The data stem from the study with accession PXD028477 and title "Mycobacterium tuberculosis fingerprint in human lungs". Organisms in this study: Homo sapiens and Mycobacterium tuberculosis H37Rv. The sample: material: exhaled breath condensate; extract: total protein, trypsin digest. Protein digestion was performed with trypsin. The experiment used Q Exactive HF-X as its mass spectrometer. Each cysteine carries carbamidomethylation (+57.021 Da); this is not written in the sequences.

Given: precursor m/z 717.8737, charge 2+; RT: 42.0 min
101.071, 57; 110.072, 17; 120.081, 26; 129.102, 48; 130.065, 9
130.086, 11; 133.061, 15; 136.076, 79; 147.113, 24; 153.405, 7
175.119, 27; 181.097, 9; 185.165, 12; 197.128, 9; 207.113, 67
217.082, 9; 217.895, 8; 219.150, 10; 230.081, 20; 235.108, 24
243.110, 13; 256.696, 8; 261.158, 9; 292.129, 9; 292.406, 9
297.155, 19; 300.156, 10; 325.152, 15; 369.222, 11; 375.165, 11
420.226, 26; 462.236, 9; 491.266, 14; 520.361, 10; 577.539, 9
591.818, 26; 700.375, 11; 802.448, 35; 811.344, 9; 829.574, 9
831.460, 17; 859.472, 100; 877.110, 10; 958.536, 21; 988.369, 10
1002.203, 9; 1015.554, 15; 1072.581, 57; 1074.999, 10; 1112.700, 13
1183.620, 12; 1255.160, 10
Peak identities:
- y1, 147.11
- y4, 420.23
- y5, 491.27
- y8, 802.45
- y9, 859.47
- y10, 958.54
- y11, 1015.55
- y12, 1072.58
- b2, 235.11
- y1-H2O, 129.10
- y1-NH3, 130.09
- y13-NH3, 1183.62
- y13-H2O^2+, 591.82
- a2, 207.11
- internal QGG, 243.11
- internal YQ, 292.13
- imm. Q, 101.07
- imm. Y, 136.08
Sequences that fit:
  AYQGGVGPTLAAAMK, 0.99
PTMs: none
Monoisotopic mass: 1433.7337 Da
Share of listed intensity explained: 61%
Bond coverage: 9 of 14
From protein: Protein Rv1269c (Rv1269c, P9WM45)
Location: 93-107
Observed mass: 1433.733 Da